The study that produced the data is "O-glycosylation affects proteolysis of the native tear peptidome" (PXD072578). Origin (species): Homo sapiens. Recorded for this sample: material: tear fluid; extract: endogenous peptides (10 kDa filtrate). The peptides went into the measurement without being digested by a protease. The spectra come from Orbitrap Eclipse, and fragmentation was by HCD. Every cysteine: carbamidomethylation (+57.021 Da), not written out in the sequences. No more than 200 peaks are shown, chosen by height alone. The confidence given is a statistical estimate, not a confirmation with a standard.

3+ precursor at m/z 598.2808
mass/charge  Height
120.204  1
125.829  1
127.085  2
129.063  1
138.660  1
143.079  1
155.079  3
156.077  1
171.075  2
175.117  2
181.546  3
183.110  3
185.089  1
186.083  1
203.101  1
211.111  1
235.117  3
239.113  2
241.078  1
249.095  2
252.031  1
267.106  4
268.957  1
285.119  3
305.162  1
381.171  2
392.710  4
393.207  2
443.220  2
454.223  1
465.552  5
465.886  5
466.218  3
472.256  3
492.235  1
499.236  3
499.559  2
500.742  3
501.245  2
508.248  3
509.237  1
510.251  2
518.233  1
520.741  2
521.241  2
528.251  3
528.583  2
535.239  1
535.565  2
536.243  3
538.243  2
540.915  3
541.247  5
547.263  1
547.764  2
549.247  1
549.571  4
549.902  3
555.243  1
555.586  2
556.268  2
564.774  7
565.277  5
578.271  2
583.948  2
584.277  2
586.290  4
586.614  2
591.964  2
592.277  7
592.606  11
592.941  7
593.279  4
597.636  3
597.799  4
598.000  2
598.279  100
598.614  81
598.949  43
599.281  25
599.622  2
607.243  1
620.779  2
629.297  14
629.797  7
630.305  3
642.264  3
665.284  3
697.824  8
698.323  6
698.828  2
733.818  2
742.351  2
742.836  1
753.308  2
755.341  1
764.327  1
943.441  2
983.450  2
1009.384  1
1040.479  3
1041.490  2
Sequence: (-17.03)-QVSTHEQSESAHGRTR
Chance of being right: 0.90
Mods: cyclisation to pyroglutamate on the N-terminus
Formula: C71H113N27O28
Mass error: -2.4 ppm
Bonds covered: 7 of 15
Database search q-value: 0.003
Protein match: Filaggrin (FLG, P20930)
Measured neutral mass: 1791.821 Da
Order not shown by the fragments: Q1-S3, S8-E9, S10-T15
Fragment ions: precursor^3+ = 598.279, precursor^3+ M+1 = 598.614, precursor^3+ M+2 = 598.949, precursor^3+ M+3 = 599.281, y11^2+ = 629.297, precursor-NH3^3+ = 592.606, y12^2+ = 697.824, y10^2+ = 564.774, y11^2+ M+1 = 629.797, precursor-H2O^3+ = 592.277, precursor-NH3^3+ M+1 = 592.941, y12^2+ M+1 = 698.323, y10^2+ M+1 = 565.277, y7^2+ = 392.710, HE internal = 267.106, precursor-NH3^3+ M+2 = 593.279, a5 = 508.248, b5 = 536.243, y4-NH3 = 472.256, b6 = 665.284, a2 = 183.110, y13^3+ = 499.236, y9^2+ = 500.742, y10-NH3^2+ = 556.268, TH internal = 239.113, y12^2+ M+2 = 698.828, y9^2+ M+1 = 501.245, b4-H2O = 381.171, y1 = 175.117, HE-H2O internal = 249.095, y11-NH3^2+ = 620.779, y9-NH3 = 983.450, b5-H2O = 518.233, y9-NH3^2+ = 492.235, y5-NH3^2+ = 305.162